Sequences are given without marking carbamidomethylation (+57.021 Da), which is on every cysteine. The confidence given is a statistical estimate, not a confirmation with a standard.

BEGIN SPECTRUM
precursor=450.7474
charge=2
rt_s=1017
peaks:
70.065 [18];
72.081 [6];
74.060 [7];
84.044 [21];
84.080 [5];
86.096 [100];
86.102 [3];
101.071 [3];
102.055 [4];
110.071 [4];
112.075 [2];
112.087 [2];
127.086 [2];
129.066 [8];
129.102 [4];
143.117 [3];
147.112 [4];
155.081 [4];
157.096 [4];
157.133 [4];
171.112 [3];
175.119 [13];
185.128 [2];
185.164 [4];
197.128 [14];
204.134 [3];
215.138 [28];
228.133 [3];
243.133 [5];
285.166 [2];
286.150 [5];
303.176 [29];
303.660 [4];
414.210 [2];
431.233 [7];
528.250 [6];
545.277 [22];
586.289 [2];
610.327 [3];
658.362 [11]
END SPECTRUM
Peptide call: EIINQQR (0.99)
Elemental formula: C37H65N13O13; Monoisotopic mass: 899.4825 Da; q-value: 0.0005; From protein: Nuclear pore complex protein Nup214 (NUP214, P35658); Position in protein: 866-872; Organism: Homo sapiens; Residues the ladder does not order: E1-I2
Matched peaks: 84.044: imm E-18, 86.096: imm L/I, 101.071: imm Q, 102.055: a1, 112.087: imm R-17, 175.119: y1, 215.138: a2, 228.133: internal-IN, 243.133: b2, 285.166: y2-18, 286.150: y2-17, 303.176: y2, 414.210: y3-17, 431.233: y3, 528.250: y4-17, 545.277: y4, 658.362: y5

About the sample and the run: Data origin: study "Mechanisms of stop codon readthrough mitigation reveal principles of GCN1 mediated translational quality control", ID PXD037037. Species listed for the study: Caenorhabditis elegans and Homo sapiens. Peptides were generated by digestion with trypsin. Instrument: Q Exactive HF (fragmentation by HCD).